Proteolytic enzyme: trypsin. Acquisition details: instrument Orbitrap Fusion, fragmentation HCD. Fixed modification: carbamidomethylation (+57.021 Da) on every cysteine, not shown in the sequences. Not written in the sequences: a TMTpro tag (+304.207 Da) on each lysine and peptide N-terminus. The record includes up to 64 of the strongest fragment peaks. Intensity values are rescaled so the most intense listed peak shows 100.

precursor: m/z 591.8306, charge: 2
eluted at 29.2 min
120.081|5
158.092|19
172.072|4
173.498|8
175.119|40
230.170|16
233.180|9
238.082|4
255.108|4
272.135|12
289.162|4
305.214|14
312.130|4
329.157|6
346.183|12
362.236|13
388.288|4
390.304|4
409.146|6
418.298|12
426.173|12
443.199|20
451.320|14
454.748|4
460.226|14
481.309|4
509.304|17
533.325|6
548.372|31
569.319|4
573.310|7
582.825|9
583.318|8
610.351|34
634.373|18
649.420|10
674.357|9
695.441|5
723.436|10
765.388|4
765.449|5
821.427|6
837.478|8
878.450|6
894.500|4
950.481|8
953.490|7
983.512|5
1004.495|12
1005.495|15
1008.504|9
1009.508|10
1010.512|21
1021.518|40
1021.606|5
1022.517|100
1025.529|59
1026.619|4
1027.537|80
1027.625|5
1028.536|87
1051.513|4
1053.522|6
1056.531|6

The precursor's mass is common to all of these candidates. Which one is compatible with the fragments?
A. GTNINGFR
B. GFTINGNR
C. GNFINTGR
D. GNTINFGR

GFTINGNR, choice B. Count of matched b and y ions: 3 for A, 13 for B, 3 for C and 3 for D.

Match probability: 0.99
Annotated peaks:
mz,ion
175.119,y1
610.351,b3
443.199,y4-NH3
158.092,y1-NH3
509.304,b2
460.226,y4
305.214,tag ion
362.236,b1
272.135,y2-NH3
346.183,y3
723.436,b4
674.357,y6
582.825,prec-H2O++
583.318,prec-NH3++
837.478,b5
573.310,y5
329.157,y3-NH3
821.427,y7
120.081,imm(F)
695.441,a4
481.309,a2
289.162,y2
894.500,b6